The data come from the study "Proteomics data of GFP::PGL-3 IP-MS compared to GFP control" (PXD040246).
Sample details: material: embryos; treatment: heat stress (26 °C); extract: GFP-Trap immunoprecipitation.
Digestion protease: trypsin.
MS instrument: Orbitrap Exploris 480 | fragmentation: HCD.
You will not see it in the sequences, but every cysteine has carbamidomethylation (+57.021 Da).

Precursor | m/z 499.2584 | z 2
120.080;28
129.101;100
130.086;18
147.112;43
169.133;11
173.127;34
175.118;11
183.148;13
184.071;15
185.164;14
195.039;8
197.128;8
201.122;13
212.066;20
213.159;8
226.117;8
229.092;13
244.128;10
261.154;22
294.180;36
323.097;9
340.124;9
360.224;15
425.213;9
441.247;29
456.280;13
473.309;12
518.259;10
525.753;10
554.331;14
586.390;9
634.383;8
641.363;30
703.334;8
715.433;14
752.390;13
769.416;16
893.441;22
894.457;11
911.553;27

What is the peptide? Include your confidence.
NNQSLFFK
Estimated probability: 0.99

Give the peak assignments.
y1 = 147.112, y2 = 294.180, y3 = 441.247, y4 = 554.331, y5 = 641.363, y6 = 769.416, b2 = 229.092, y1-H2O = 129.101, y1-NH3 = 130.086, y6-NH3 = 752.390, b2-NH3 = 212.066, b3-NH3 = 340.124, Imm-F = 120.080